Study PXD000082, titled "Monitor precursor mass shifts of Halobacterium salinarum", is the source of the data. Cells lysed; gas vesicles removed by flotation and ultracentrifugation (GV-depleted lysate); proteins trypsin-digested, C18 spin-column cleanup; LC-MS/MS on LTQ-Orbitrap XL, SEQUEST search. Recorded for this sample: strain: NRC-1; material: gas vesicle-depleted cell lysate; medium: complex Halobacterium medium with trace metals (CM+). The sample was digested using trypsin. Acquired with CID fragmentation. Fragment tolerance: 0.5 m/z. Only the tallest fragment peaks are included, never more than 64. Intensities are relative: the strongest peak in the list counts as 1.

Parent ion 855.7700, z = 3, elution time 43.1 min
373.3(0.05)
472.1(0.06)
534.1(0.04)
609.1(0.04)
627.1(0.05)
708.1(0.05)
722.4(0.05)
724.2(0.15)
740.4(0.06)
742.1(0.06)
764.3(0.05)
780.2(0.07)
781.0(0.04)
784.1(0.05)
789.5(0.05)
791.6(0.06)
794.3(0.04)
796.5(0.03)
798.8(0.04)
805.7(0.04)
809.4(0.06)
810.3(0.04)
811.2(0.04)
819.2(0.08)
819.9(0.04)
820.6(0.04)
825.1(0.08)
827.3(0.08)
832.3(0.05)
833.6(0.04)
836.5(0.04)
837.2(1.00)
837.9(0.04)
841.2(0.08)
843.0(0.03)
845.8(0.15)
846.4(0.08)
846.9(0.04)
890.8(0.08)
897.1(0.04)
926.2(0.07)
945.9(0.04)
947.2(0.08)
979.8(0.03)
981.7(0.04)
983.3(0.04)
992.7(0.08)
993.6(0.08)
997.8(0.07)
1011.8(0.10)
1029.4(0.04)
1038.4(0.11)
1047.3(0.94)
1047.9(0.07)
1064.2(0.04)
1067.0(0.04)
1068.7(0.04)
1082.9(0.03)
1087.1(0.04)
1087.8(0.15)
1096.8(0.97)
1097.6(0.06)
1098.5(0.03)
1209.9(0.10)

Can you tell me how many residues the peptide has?
24 residues long.

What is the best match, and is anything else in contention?
ISTHVEVSDAVDDVDVVIEAVPEK - secure

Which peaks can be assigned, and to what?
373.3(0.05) y3
472.1(0.06) none
534.1(0.04) none
609.1(0.04) none
627.1(0.05) none
708.1(0.05) none
722.4(0.05) none
724.2(0.15) none
740.4(0.06) none
742.1(0.06) none
764.3(0.05) none
780.2(0.07) none
781.0(0.04) none
784.1(0.05) none
789.5(0.05) none
791.6(0.06) none
794.3(0.04) none
796.5(0.03) none
798.8(0.04) none
805.7(0.04) none
809.4(0.06) none
810.3(0.04) none
811.2(0.04) none
819.2(0.08) none
819.9(0.04) none
820.6(0.04) none
825.1(0.08) none
827.3(0.08) none
832.3(0.05) none
833.6(0.04) none
836.5(0.04) none
837.2(1.00) none
837.9(0.04) none
841.2(0.08) none
843.0(0.03) none
845.8(0.15) none
846.4(0.08) none
846.9(0.04) none
890.8(0.08) b17++
897.1(0.04) none
926.2(0.07) none
945.9(0.04) none
947.2(0.08) b18++
979.8(0.03) none
981.7(0.04) none
983.3(0.04) none
992.7(0.08) none
993.6(0.08) none
997.8(0.07) none
1011.8(0.10) b19++
1029.4(0.04) none
1038.4(0.11) b20-H2O++
1047.3(0.94) b20++
1047.9(0.07) none
1064.2(0.04) y20++
1067.0(0.04) none
1068.7(0.04) none
1082.9(0.03) none
1087.1(0.04) none
1087.8(0.15) none
1096.8(0.97) b21++
1097.6(0.06) none
1098.5(0.03) none
1209.9(0.10) b23++

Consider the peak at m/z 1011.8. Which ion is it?
Identity of m/z 1011.8: b19++ - the first 19 residues (ISTHVEVSDAVDDVDVVIE), charge 2+.

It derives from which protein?
enoyl-CoA hydratase (hbd2, Q9HQ61, Halobacterium salinarum), residues 74 to 97.

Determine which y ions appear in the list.
y3 and y20.

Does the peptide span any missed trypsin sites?
The peptide contains none.